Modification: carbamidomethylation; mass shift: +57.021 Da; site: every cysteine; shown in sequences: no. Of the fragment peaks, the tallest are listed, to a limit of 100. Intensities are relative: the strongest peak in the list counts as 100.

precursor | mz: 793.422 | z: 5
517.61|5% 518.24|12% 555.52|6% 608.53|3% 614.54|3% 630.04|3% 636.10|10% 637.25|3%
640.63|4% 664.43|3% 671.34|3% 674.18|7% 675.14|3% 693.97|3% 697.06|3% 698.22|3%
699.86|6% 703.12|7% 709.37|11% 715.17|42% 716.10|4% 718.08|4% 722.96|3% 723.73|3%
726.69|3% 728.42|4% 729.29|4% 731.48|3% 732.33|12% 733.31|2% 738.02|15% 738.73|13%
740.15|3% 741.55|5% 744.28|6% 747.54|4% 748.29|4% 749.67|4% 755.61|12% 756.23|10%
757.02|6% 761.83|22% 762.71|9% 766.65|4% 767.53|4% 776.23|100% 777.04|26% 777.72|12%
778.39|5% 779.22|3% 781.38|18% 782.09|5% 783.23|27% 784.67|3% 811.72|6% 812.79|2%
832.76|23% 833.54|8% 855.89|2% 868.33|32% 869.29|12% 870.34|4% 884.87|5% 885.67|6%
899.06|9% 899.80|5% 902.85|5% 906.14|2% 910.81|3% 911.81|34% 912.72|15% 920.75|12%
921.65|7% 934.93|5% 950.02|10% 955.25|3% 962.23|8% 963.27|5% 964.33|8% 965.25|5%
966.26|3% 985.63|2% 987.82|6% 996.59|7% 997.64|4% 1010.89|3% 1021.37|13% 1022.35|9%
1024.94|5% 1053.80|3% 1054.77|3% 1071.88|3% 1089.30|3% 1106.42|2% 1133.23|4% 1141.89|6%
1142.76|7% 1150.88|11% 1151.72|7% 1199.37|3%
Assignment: VLKEVESVTPEHCIFASNTSALPINQIAAVSQRPEK
Probability correct: 0.90
Runners-up: none in contention
Elemental formula: C173H284N48O56S
Monoisotopic mass: 3962.0572 Da
Matched intensity: 33%
Cleavages seen: 6 of 35
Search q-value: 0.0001
Taxon: Rattus norvegicus
Measured neutral mass: 3962.074 Da
Order taken from the database: V1-A16, S17-N18, P23-K36
Peak identities: 715.17 b(19)³⁺ | 776.23 y(14)²⁺ | 832.76 y(15)²⁺ | 868.33 y(16)²⁺ | 911.81 y(17)²⁺ | 920.75 b(16)²⁺ | 962.23 y(18)²⁺ | 1021.37 b(18)²⁺ or y(28)-H2O³⁺ | 1150.88 b(21)²⁺

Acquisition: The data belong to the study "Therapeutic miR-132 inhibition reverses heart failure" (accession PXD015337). Sample from Rattus norvegicus. Recorded for this sample: material: neonatal rat cardiomyocytes, membrane protein fraction. The enzyme used for digestion was trypsin. The measurements were made on Orbitrap Fusion Lumos. The fragment scans are low resolution (about ±0.5 m/z).